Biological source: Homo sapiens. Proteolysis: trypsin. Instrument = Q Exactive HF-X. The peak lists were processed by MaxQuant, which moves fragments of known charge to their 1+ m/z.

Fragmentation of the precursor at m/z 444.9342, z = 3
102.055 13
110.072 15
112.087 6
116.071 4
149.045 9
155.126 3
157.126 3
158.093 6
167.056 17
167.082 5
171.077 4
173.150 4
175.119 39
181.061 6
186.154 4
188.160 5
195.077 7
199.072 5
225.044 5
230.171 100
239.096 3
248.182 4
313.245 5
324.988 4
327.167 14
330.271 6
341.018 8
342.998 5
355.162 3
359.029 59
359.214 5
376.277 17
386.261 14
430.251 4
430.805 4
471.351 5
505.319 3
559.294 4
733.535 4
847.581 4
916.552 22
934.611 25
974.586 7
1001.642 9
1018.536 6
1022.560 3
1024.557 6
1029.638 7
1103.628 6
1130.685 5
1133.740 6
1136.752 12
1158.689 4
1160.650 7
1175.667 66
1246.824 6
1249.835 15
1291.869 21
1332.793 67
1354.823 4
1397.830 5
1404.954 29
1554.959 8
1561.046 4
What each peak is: 175.12 is y1+ | 974.59 is y6+ | 359.21 is b1+ | 430.25 is b2+ | 559.29 is b3+ | 916.55 is b4+ | 1029.64 is b5+ | 1158.69 is b6+ | 158.09 is y1-NH3+ | 1001.64 is a5+ | 1130.69 is a6+ | 1332.79 is precursor+ | 102.06 is immonium E | 112.09 is immonium R-NH3 | 230.17 is whole tag
Top candidate: [TMT6plex]-EAEK[TMT6plex]LER [90%]
PTMs: a TMT 6/10/11-plex tag on the N-terminus and a TMT 6/10/11-plex tag on K4 | Formula: C52[13C]8H103N13[15N]2O18 | Calculated monoisotopic mass: 1331.7815 Da | Precursor error: -0.5 ppm | Backbone bonds with an ion: 6 of 6 | Protein match: Ribosome biogenesis protein NOP53 (NOP53, Q9NZM5) | Protein's organism: Homo sapiens | Precursor neutral mass: 1331.781 Da | Order taken from the database: none